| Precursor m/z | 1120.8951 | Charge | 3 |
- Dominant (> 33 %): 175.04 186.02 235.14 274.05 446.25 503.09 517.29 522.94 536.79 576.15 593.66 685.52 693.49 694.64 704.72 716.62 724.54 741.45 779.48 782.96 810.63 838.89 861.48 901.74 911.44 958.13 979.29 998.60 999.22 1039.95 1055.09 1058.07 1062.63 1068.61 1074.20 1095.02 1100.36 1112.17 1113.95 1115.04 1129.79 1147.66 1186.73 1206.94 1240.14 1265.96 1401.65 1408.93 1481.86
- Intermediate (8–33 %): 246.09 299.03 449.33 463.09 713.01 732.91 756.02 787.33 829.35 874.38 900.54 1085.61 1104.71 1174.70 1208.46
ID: ADIYVYDAGVANIPDGASSPVVTGQLAQAAGDVR (90%)
Formula: C146H230N40O51
Monoisotopic mass: 3359.6634 Da
Precursor mass error: +0.0 ppm
Matched intensity: 31%
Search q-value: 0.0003
Protein match: Tat pathway signal protein (KEC54_20320, A0AAX3WD43)
Location: 69-102
Organism: Methylorubrum extorquens
Order taken from the database: A1-Y4, V5-A8, G9-V10, P14-S19, P20-V22, G24-Q25, Q28-A29, G31-D32
Labelled peaks: 175.04 y(1), 274.05 y(2), 446.25 y(4), 517.29 y(5), 716.62 y(7), 787.33 y(8), 900.54 y(9), 1085.61 y(11), 1186.73 y(12), 1481.86 y(15), 998.60 y(21)^2+, 1055.09 y(22)^2+, 1112.17 y(23)^2+, 1147.66 y(24)^2+, 463.09 b(4), 911.44 b(8)

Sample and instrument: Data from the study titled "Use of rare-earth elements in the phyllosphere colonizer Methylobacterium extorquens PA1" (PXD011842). The origin of the sample is Methylorubrum extorquens PA1. Sample details: strain: PA1; material: bacterial cells. The digesting enzyme was trypsin. The spectra come from Orbitrap Fusion, and fragmentation was by HCD. MS2 resolution: low (0.5 m/z tolerance).